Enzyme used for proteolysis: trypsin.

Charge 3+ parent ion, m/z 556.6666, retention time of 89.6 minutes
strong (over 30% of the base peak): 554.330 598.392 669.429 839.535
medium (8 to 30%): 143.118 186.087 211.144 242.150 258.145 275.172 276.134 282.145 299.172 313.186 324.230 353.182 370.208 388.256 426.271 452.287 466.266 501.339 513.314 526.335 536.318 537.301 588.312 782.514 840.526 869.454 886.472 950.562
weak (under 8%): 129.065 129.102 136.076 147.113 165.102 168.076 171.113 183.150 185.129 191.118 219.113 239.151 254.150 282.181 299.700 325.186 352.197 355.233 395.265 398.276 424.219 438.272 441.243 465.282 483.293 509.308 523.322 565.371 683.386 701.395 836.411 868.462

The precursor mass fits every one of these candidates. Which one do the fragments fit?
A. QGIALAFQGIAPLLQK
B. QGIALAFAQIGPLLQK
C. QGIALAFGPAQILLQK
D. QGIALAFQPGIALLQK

(A)

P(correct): 0.99
Fragment assignments:
ion	m/z
y1-H2O	129.102
internal GI-CO	143.118
y1	147.113
b2-H2O	168.076
internal GI	171.113
internal PL-CO	183.150
internal IA	185.129
b2	186.087
internal AF-CO	191.118
internal PL	211.144
internal AF	219.113
internal LQ	242.150
y2-NH3	258.145
y2	275.172
internal FQ	276.134
b3-NH3	282.145
internal IAP	282.181
b3	299.172
y5 2+	299.700
internal PLL	324.230
b4-H2O	352.197
b4-NH3	353.182
internal LLQ	355.233
b4	370.208
y3	388.256
internal IAPL	395.265
internal PLLQ	452.287
b5-H2O	465.282
b5-NH3	466.266
b5	483.293
y4	501.339
a6	526.335
b6-H2O	536.318
b6-NH3	537.301
b6	554.330
y5	598.392
y6	669.429
b7-H2O	683.386
b7	701.395
y7	782.514
y8	839.535
b9-H2O	868.462
b9-NH3	869.454
b9	886.472
y9-NH3	950.562